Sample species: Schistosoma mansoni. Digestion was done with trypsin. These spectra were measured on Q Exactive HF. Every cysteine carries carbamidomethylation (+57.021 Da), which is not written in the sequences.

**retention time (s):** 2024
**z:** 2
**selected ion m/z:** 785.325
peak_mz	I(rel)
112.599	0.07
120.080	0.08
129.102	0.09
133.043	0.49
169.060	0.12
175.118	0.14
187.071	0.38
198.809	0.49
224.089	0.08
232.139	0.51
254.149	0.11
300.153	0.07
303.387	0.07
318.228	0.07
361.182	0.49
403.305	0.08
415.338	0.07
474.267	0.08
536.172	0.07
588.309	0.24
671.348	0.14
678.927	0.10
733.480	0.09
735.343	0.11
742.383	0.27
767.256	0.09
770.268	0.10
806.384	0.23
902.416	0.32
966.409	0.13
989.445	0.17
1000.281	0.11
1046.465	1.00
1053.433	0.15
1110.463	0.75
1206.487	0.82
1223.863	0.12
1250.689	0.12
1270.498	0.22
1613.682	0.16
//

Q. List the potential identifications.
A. EGICGSCAM[Oxidation]NIEGR
Assignment confidence: 0.99

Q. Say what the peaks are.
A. {"Imm-C(cam)": 133.043, "b2-18": 169.060, "y1": 175.118, "b2": 187.071, "y2": 232.139, "b3": 300.153, "y3": 361.182, "y4": 474.267, "y5": 588.309, "y6-64": 671.348, "y6": 735.343, "y7-64": 742.383, "y7": 806.384, "y8-64": 902.416, "y8": 966.409, "y9-64": 989.445, "y10-64": 1046.465, "y9": 1053.433, "y10": 1110.463, "y11-64": 1206.487, "y11": 1270.498}

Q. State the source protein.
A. Succinate dehydrogenase [ubiquinone] iron-sulfur subunit, mitochondrial (A0A5K4EI03), residues 57 to 70.